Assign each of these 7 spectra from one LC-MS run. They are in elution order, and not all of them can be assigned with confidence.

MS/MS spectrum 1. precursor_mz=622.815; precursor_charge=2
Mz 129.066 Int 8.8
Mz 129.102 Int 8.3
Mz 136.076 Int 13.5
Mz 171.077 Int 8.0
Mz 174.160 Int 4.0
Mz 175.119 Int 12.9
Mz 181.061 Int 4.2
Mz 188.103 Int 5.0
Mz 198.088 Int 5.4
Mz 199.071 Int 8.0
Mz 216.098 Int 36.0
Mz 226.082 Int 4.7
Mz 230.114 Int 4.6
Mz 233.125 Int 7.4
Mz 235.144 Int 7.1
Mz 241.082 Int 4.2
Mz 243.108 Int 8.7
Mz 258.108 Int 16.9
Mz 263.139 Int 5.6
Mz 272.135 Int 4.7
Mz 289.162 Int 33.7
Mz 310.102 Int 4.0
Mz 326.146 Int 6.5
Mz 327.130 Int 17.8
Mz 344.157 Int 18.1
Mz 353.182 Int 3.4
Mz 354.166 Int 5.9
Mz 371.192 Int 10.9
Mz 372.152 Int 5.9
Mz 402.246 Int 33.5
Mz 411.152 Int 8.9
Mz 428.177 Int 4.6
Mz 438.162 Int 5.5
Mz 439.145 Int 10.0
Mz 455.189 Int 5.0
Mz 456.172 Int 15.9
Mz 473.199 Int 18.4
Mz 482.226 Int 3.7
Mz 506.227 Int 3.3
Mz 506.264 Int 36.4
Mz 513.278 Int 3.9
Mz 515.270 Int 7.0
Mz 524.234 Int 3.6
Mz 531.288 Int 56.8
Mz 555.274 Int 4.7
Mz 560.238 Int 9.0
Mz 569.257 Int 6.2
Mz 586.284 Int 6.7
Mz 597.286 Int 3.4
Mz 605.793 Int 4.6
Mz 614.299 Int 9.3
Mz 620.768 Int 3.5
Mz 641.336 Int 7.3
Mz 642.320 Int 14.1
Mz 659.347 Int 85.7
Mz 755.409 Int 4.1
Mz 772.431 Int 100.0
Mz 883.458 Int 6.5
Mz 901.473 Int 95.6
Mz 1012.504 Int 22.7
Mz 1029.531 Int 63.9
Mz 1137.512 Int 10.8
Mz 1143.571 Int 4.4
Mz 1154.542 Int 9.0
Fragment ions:
y1 +R	175.119
y5	659.347
y6 +L	772.431
y7 +E	901.473
y8 +Q	1029.531
y8++	515.270
b2 +NT	216.098
b3 +Q	344.157
b4 +E	473.199
b5 +L	586.284
y5-H2O	641.336
y5-NH3	642.320
y6-NH3	755.409
y7-H2O	883.458
y8-NH3	1012.504
y8-H2O++	506.264
b2-H2O	198.088
b2-NH3	199.071
b3-H2O	326.146
b3-NH3	327.130
b4-H2O	455.189
b4-NH3	456.172
b5-NH3	569.257
a2	188.103
precursor-NH3++	614.299
internal TQ	230.114
internal NQ	243.108
internal QE	258.108
internal QEL-H2O	353.182
internal QEL	371.192
First choice: NTQELNQLER
Assignment confidence: 70%
Also possible: none close
Observed mass: 1243.615 Da

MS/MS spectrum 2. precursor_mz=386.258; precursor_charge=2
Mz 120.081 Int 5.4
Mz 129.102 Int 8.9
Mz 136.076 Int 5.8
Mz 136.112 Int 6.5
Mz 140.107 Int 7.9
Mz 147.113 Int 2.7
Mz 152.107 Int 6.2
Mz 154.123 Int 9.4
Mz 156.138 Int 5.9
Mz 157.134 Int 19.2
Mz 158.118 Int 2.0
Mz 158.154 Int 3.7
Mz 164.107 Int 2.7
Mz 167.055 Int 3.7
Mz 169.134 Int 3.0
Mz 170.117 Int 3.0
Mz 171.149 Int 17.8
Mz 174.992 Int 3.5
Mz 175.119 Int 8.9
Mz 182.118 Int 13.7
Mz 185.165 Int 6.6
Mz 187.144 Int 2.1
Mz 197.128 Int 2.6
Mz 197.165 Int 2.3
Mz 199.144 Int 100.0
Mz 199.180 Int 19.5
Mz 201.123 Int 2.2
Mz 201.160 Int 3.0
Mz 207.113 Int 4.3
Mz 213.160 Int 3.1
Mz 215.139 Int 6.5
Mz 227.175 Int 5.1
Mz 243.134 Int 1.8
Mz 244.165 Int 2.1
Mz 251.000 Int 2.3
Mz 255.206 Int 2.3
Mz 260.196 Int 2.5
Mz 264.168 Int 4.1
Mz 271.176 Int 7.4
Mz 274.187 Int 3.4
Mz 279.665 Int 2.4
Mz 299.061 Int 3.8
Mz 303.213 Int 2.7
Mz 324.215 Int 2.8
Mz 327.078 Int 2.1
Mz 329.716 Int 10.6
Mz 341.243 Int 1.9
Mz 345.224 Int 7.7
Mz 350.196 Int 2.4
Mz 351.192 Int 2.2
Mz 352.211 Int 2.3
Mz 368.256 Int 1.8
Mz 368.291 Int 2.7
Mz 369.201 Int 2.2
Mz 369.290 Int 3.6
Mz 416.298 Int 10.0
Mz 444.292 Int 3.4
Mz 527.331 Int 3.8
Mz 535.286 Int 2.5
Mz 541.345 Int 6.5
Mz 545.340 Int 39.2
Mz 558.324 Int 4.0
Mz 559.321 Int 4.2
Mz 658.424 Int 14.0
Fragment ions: none made
First choice: unknown
Observed mass: 770.501 Da

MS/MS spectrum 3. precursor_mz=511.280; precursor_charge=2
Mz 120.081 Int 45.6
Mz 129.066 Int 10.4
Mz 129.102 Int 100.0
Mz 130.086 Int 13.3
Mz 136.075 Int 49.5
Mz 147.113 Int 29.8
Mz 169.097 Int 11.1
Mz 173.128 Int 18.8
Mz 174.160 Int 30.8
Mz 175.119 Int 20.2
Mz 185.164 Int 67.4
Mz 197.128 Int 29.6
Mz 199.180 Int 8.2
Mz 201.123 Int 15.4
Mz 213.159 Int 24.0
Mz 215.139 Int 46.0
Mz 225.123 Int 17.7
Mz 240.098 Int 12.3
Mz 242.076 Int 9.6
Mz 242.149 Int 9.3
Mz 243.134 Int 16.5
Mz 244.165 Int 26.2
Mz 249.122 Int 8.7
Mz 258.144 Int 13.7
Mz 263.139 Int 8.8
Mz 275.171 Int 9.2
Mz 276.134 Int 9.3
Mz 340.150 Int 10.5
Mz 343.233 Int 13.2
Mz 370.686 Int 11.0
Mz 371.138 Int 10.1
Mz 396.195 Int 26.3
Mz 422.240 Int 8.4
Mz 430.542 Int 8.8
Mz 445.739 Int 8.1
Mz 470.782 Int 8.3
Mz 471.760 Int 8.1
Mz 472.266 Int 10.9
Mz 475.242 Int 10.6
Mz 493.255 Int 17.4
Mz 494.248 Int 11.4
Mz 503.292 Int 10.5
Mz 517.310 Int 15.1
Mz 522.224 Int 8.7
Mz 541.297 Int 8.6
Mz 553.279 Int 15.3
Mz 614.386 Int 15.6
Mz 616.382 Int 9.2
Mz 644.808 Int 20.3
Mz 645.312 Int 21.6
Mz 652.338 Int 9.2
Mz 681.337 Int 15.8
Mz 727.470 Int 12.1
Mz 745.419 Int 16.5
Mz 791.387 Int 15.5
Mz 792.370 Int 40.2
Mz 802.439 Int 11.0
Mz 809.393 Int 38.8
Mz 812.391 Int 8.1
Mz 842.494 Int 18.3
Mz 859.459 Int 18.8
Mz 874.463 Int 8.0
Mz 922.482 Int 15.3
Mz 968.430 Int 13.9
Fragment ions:
y1 +K	147.113
y2 +Q	275.171
y3 +F	422.240
y4 +M	553.279
y5 +Q	681.337
y6 +Q	809.393
y7 +L	922.482
b2 +VL	213.159
y1-H2O	129.102
y1-NH3	130.086
y2-NH3	258.144
y6-NH3	792.370
a2	185.164
immonium F	120.081
First choice: VLQQMFQK
Assignment confidence: 99%
Also possible: none close
Modifications: none
Observed mass: 1020.545 Da

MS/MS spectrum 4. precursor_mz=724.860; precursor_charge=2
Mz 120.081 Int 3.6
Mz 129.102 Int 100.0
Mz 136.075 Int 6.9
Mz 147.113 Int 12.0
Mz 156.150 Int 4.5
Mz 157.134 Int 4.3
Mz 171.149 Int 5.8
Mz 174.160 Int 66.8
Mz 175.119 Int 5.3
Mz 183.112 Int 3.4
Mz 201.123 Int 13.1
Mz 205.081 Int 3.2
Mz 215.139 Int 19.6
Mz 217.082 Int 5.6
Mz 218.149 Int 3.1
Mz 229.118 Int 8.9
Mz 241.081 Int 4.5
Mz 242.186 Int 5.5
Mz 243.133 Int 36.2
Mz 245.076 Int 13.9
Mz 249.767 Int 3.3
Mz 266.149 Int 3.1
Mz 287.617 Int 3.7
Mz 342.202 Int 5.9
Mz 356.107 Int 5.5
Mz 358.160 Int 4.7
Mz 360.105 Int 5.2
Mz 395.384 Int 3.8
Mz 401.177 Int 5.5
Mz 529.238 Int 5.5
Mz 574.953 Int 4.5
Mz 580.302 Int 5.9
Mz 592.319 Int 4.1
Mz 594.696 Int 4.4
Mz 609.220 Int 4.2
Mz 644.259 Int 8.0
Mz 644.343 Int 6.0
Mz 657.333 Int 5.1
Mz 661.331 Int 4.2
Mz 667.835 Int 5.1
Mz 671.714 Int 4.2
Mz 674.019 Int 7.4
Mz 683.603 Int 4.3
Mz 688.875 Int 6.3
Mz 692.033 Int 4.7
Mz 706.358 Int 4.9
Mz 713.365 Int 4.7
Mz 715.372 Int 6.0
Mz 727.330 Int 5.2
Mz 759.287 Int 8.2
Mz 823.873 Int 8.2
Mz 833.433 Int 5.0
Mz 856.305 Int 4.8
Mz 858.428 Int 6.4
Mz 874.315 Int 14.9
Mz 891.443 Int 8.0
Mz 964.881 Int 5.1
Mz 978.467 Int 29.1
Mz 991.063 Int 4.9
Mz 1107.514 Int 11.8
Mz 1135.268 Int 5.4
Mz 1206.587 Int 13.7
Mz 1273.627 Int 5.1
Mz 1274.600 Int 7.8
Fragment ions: none made
First choice: no confident match
Observed mass: 1447.705 Da

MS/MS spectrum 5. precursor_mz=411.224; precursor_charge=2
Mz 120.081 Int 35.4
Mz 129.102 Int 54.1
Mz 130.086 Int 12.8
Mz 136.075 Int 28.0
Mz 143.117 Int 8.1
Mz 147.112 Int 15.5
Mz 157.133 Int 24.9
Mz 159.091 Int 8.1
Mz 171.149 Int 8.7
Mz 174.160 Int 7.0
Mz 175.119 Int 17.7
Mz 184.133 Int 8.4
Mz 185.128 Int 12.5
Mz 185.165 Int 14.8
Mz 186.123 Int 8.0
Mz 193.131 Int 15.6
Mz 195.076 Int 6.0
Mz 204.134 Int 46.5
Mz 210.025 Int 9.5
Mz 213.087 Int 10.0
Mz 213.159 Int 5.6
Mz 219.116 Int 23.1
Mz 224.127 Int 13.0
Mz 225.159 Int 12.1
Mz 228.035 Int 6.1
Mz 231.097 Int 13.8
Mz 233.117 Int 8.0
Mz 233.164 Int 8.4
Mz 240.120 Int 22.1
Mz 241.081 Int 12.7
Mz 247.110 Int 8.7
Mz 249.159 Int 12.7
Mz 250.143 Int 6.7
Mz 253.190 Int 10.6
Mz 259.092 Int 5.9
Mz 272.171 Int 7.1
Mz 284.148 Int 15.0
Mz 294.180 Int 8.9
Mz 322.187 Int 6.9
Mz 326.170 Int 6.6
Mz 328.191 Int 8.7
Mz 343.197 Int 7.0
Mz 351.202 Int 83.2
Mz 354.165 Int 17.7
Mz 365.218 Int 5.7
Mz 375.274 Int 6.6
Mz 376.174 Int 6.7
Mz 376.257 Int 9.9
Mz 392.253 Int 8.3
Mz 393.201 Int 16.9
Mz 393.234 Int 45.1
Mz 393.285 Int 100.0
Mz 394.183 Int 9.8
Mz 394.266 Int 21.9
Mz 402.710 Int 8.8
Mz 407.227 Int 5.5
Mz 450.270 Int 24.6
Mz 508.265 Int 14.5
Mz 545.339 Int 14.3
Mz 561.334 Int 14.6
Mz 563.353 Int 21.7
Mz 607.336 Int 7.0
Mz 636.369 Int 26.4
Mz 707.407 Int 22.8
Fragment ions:
y1 +K	147.112
y2 +G	204.134
y3 +F	351.202
y4 +V	450.270
y5 +L	563.353
b2 +EE	259.092
y1-H2O	129.102
y1-NH3	130.086
y2-H2O	186.123
b2-H2O	241.081
b3-H2O	354.165
a2	231.097
precursor-NH3++	402.710
immonium F	120.081
First choice: EELVFGK
Assignment confidence: 90%
Also possible: none close
Modifications: none
Observed mass: 820.433 Da

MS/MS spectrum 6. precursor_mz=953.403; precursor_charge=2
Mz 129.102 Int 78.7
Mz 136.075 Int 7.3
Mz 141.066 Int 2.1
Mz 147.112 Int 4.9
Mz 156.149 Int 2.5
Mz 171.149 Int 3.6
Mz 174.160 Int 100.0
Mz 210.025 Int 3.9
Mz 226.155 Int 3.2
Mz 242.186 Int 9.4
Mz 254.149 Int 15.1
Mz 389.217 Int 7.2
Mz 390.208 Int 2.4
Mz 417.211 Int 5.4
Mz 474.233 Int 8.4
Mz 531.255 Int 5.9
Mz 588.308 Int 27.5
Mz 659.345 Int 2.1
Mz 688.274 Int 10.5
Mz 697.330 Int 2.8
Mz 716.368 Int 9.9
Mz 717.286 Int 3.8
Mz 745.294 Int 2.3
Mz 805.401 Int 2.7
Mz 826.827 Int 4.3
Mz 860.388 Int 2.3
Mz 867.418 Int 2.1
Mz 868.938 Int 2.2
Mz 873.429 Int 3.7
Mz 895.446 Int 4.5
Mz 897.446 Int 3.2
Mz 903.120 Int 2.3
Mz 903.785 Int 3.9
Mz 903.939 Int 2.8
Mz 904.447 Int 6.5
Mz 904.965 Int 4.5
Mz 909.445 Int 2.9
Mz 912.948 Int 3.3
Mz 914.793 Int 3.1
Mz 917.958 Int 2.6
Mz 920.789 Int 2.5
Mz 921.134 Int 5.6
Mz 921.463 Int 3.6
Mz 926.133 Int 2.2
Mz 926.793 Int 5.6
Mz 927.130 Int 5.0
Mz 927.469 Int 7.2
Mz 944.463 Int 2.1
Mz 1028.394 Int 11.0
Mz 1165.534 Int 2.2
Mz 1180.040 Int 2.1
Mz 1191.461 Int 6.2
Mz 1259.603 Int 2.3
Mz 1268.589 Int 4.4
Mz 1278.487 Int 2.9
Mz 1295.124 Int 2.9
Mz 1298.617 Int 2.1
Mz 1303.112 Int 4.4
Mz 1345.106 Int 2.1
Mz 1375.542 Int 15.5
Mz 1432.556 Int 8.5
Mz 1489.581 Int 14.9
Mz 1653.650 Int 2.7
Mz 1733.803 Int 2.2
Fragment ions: none made
First choice: unassigned
Observed mass: 1904.791 Da

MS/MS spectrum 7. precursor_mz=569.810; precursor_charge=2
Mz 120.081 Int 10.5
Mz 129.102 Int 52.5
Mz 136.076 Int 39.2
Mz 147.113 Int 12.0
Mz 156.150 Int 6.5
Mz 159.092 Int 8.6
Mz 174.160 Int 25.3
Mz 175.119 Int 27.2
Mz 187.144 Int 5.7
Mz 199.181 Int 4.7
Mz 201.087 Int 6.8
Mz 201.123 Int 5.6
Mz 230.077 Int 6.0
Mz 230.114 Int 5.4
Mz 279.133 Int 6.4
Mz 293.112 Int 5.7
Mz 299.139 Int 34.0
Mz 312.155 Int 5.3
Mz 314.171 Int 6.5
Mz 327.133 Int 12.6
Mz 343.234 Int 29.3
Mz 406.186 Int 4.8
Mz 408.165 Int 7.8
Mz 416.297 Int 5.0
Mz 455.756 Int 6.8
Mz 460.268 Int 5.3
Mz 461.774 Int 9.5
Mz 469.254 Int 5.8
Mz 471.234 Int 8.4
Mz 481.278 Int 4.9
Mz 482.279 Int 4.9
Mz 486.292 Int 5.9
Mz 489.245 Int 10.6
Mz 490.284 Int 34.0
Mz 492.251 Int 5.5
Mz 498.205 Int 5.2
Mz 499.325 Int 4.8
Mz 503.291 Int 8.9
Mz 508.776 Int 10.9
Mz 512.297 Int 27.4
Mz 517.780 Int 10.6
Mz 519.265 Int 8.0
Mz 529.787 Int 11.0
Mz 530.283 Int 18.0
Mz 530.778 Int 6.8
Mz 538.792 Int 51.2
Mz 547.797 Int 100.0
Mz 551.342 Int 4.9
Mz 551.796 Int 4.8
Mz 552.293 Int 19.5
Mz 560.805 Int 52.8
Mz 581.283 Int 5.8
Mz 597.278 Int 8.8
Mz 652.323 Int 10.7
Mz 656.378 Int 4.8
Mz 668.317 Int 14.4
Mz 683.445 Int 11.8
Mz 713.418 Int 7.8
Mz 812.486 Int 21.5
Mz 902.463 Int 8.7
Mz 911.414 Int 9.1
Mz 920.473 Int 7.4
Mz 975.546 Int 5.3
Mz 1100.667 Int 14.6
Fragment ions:
y1 +K	147.113
y3 +PV	343.234
y5 +GV	499.325
y7 +IA	683.445
y8 +E	812.486
y9 +Y	975.546
b2 +YY	327.133
y1-H2O	129.102
a2	299.139
precursor-H2O++	560.805
internal EIA	314.171
immonium Y	136.076
First choice: YYEIAGVPVK
Assignment confidence: 90%
Also possible: none close
Modifications: none
Observed mass: 1137.605 Da

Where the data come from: Sample origin: Candida albicans. Proteomic identification of proteins carried by extracellular vesicles isolated from 48-h biofilms of Candida albicans, used to study the vesicles' roles in caspofungin tolerance, biofilm detachment and proteolytic activity. The deposited run covers vesicles from strain SC5314. Biofilm EVs (20 µg protein) lysed in SDS with sonication, TCA precipitated, SP3 bead cleanup, DTT/IAA, Trypsin/Lys-C digestion; nanoLC (PepMap C18) coupled to Q Exactive, data-dependent MS/MS, Mascot search against Swiss-Prot Fungi. Recorded for this sample: strain: SC5314; material: biofilm-derived extracellular vesicles; medium: RPMI 1640 with HEPES; time: 48 h biofilm growth. Protease for the digest: trypsin. For these measurements the instrument was Q Exactive HF.